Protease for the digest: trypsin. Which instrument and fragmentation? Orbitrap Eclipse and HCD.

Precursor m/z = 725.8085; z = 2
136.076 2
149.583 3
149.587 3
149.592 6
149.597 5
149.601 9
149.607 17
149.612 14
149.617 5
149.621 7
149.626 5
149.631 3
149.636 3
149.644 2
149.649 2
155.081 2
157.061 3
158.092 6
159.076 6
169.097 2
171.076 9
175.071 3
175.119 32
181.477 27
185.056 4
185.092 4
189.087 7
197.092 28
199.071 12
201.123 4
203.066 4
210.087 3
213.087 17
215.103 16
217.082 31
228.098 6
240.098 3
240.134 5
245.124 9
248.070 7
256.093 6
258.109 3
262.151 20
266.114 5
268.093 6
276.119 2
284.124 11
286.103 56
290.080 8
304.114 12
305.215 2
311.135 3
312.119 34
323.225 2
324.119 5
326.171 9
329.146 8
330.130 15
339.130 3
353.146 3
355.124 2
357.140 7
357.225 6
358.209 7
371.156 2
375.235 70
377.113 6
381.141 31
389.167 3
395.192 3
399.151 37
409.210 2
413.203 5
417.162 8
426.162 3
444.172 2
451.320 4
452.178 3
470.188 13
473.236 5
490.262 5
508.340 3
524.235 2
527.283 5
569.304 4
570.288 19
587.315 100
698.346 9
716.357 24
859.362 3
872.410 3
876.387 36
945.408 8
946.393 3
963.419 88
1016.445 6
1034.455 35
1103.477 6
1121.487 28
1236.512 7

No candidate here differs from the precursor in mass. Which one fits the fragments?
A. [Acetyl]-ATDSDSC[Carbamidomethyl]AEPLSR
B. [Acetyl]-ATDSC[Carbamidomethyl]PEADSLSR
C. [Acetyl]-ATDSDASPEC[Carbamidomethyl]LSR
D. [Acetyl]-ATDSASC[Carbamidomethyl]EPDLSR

Pick D, [Acetyl]-ATDSASC[Carbamidomethyl]EPDLSR. The number of matched b and y ions is 9 for A, 9 for B, 9 for C and 14 for D.

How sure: 0.99
Annotated peaks: y5 587.315; y8 963.419; y3 375.235; int(TDS-H2O) 286.103; b4-H2O 399.151; y7 876.387; y9 1034.455; b3-H2O 312.119; y1 175.119; int(TD) 217.082; y10 1121.487; b2-H2O 197.092; y6 716.357; y2 262.151; y5-NH3 570.288; int(PD) 213.087; b2 215.103; b3 330.130; b5-H2O 470.188; int(TDS) 304.114; int(TD-H2O) 199.071; int(PDL) 326.171; y2-NH3 245.124; y6-H2O 698.346; b4 417.162; int(C[Carbamidomethyl]E) 290.080; y8-H2O 945.408; int(TD-CO) 189.087; y11 1236.512; int(SC[Carbamidomethyl]) 248.070; y3-NH3 358.209; y10-H2O 1103.477; y1-NH3 158.092; int(SA) 159.076; y3-H2O 357.225; int(SC[Carbamidomethyl]E) 377.113; y9-H2O 1016.445; y4 490.262; int(PDLS) 413.203; y4-NH3 473.236; int(LS) 201.123; y5-H2O 569.304; int(DS-H2O) 185.056; int(DS) 203.066; int(PD-CO) 185.092; y7-NH3 859.362; y8-NH3 946.393; int(DS-CO) 175.071; a4 389.167